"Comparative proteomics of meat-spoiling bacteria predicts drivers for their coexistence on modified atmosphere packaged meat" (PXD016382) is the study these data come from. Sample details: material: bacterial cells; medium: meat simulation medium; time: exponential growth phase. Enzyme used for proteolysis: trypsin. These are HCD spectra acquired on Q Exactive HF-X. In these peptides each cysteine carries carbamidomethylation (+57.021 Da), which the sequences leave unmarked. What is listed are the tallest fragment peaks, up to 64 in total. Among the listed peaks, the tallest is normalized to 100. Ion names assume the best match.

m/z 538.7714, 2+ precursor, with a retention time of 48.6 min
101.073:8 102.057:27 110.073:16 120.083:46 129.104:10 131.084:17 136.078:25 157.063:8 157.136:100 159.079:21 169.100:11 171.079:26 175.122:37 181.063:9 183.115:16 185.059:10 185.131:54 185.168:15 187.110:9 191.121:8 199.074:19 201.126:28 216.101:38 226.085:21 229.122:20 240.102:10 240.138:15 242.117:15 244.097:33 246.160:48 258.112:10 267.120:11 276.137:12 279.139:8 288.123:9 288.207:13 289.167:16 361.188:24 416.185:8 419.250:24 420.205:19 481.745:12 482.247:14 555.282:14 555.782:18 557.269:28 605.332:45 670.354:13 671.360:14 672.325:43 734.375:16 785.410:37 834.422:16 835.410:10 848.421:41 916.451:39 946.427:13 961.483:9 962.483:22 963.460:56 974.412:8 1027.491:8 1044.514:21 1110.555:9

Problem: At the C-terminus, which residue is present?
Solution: Arginine, symbol R.

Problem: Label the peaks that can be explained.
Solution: y1 at 175.122, y2 at 288.207, y3 at 419.250, y4 at 605.332, y5 at 734.375, y6 at 848.421, b2 at 229.122, y7-NH3 at 946.427, a2 at 201.126, immonium E at 102.057

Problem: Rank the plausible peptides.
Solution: LDNEWMIR 0.99
Probably mixed in: NETSAFGAYLHMGGR (3+, m/z 537.59): b2 at 244.097, y3 at 289.167, y5 at 557.269, y6 at 670.354, y9 at 961.483